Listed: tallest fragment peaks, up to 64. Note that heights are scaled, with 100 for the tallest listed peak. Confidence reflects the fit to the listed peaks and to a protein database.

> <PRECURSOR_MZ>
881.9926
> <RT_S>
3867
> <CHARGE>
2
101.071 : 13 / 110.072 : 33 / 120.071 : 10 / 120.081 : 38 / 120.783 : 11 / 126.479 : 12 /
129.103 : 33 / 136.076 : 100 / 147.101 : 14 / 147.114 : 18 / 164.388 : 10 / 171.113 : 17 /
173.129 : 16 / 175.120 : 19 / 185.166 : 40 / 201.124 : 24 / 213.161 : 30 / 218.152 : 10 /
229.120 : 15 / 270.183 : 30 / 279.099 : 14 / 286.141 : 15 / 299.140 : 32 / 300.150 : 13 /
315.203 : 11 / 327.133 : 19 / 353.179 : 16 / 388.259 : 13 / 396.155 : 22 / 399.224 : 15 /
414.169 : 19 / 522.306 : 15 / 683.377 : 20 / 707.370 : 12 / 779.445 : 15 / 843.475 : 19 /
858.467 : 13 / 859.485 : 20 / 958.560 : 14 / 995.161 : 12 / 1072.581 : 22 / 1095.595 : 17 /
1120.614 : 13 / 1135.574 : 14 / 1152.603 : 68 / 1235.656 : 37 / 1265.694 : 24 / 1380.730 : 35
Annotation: Y immonium at 136.076, y_11 at 1152.603, a_2 at 185.166, y_13 at 1380.730, b_2 at 213.161, b_3 at 270.183, y_12 at 1265.694, y_1 at 175.120, y_10 at 1095.595, internal GID at 286.141, internal IGID at 399.224, y_4 at 522.306, y_7 at 779.445, y_11-17 at 1135.574
Ranking: {"VIGIDLGTTNSAVAYIR": 0.99}
Modified residues: none | Chemical formula: C78H131N21O25 | Monoisotopic mass: 1761.9625 Da | Mass error: +4.6 ppm | Share of listed intensity explained: 42% | Bonds covered: 9 of 16 | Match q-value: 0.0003 | Species: Saccharomyces cerevisiae | Measured neutral mass: 1761.971 Da | Residues whose order the peaks leave open: V1-I2, T8-N10, S11-V13, A14-I16

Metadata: The sample material stems from Saccharomyces cerevisiae. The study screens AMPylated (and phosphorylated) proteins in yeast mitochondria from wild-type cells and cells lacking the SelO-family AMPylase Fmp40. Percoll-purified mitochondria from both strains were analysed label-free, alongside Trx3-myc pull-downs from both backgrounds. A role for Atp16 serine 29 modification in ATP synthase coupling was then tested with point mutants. Experimental condition: material: mitochondria; genotype: fmp40 deletion; method: Orbitrap Exploris 480, DDA positive mode. Digestion of the proteins employed trypsin. How were the ions fragmented? By HCD.